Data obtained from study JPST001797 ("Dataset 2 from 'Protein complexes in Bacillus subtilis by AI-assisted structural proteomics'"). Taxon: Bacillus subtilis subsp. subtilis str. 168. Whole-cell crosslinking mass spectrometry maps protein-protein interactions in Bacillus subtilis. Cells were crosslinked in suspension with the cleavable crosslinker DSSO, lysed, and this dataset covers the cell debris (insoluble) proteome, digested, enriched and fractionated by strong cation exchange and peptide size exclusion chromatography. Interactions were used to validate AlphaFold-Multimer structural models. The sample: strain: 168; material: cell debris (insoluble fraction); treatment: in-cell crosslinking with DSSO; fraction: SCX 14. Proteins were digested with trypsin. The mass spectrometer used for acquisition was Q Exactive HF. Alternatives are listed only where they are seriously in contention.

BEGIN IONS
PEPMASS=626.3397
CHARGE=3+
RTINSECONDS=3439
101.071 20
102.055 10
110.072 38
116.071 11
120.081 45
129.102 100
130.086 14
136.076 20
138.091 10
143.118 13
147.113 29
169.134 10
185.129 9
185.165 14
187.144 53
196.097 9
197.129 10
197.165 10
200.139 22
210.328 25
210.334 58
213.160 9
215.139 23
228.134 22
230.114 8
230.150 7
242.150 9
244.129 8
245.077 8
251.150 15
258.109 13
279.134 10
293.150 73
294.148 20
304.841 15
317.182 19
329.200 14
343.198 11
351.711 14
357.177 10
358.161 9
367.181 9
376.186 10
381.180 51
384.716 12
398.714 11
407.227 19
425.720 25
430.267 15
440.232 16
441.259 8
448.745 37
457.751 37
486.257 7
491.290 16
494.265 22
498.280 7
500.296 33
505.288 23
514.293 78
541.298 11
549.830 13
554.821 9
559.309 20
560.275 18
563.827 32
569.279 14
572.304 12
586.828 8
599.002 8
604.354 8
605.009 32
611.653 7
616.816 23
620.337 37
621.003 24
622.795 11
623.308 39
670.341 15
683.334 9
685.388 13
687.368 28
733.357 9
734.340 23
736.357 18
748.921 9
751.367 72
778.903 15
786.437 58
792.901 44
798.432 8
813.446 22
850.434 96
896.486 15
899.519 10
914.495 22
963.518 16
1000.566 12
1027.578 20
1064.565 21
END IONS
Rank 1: AKKDELQTIVQELSM(+15.99)K, 0.99
Modifications: oxidation on M15
Elemental formula: C80H141N21O28S
Matched intensity: 66%
Bond coverage: 12 of 15
From protein: Chaperone protein DnaK (dnaK, P17820)
Position in protein: 556-571
Species: Bacillus subtilis
Order taken from the database: A1-K2, K3-E5
Annotation: imm Q 101.071, imm E 102.055, y1-H2O 129.102, y1-NH3 130.086, y1 147.113, internal-IV-CO 185.165, internal-TI-CO 187.144, internal-TI-H2O 197.129, b2 200.139, internal-IV 213.160, internal-TI 215.139, internal-VQ 228.134, internal-QT 230.114, y2-CH4SO 230.150, internal-LQ 242.150, internal-KD 244.129, internal-DE 245.077, internal-QE 258.109, y2 294.148, y3-CH4SO 317.182, b6 2+ 343.198, internal-VQE 357.177, internal-DEL 358.161, y6-H2O 2+ 367.181, y6 2+ 376.186, y3 381.180, b7-NH3 2+ 398.714, b7 2+ 407.227, y7 2+ 425.720, y4-CH4SO 430.267, b8-H2O 2+ 448.745, b8 2+ 457.751, internal-KDEL 486.257, y4 494.265, b9-H2O 2+ 505.288, b9 2+ 514.293, b10-H2O 2+ 554.821, y5-CH4SO 559.309, b10 2+ 563.827, b5 572.304, precursor-CH4SO 3+ 605.009, precursor-H2O 3+ 620.337, y5 623.308, b6 685.388, y6-CH4SO 687.368, y6-H2O 733.357, y6-NH3 734.340, b13 2+ 748.921, y6 751.367, y7-CH4SO 786.437, b7 813.446, y7 850.434, b8-H2O 896.486, y8-CH4SO 899.519, b8 914.495, y8 963.518, y9-CH4SO 1000.566, b9 1027.578, y9 1064.565